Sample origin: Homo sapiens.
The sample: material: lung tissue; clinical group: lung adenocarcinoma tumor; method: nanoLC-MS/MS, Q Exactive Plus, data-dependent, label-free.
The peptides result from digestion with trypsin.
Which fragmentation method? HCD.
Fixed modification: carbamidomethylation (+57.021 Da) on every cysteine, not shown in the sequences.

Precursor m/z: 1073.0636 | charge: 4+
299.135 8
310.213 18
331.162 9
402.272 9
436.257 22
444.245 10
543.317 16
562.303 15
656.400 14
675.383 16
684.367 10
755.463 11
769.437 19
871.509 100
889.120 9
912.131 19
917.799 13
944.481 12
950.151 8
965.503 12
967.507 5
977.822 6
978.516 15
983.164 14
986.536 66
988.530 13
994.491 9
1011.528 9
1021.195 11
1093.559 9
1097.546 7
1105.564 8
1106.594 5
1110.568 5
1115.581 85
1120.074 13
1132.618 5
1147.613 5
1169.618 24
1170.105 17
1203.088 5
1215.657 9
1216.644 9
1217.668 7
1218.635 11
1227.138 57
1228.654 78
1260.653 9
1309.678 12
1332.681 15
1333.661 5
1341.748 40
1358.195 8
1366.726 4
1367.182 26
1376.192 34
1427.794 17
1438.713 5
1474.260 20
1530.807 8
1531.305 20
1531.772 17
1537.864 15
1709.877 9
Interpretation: SKDIVLVAYSALGSHREEPWVDPNSPVLLEDPVLCALAK picked at isotope +1
Match confidence: 0.90
Alternative assignments: none close
Monoisotopic mass: 4287.2249 Da
Matched intensity: 73%
Bonds covered: 20 of 38
Order taken from the database: S1-D3, A8-E18, P19-W20, P23-N24, P32-V33, A36-K39
Fragment annotation:
m/z 299.135: int(PNS)
m/z 310.213: int(PVL)
m/z 331.162: b3
m/z 402.272: y4
m/z 436.257: y8++
m/z 444.245: b4
m/z 543.317: b5
m/z 562.303: y5
m/z 656.400: b6
m/z 675.383: y6
m/z 755.463: b7
m/z 769.437: y14++
m/z 871.509: y8
m/z 917.799: b25+++
m/z 950.151: b26+++
m/z 967.507: y18-NH3++
m/z 978.516: b18++
m/z 983.164: b27+++
m/z 986.536: y9
m/z 1115.581: y10
m/z 1120.074: b20++
m/z 1169.618: b21++
m/z 1227.138: b22++
m/z 1228.654: y11
m/z 1332.681: b24++
m/z 1341.748: y12
m/z 1367.182: b25-H2O++
m/z 1376.192: b25++
m/z 1474.260: b27++
m/z 1530.807: b28++
m/z 1531.305: b28++ isotope
m/z 1537.864: y14